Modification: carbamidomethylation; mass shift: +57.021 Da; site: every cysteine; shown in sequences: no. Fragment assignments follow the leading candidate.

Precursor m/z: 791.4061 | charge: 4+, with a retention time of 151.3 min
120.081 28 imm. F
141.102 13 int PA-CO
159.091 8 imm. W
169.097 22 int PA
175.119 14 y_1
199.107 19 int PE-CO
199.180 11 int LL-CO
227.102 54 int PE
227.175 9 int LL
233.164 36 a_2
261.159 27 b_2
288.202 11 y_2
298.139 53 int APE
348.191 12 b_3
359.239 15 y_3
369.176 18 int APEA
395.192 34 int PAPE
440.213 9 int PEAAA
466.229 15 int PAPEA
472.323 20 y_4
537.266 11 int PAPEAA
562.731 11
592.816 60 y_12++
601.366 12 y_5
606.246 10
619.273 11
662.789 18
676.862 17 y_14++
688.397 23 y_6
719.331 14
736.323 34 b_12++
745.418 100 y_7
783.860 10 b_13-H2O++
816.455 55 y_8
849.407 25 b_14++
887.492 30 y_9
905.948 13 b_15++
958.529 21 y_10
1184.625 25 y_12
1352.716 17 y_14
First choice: FLSPEQHACSWQLLLPAPEAAAGSELALR
Confidence: confident
PTMs: only the fixed ones
Molecular formula: C142H220N38O42S
Monoisotopic mass: 3161.5968 Da
Precursor error: -0.5 ppm
Matched intensity: 93%
Bond coverage: 16 of 28
Protein's organism: Homo sapiens
Order taken from the database: F1-L2, P4-Q12, P16-A17, P18-E19

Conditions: The biological source of the sample is Homo sapiens. Recorded for this sample: method: strong cation exchange fractionation; extract: strong cation exchange peptide fraction; fraction: SCX fraction X. Protease: trypsin. Tandem mass spectra were obtained by HCD.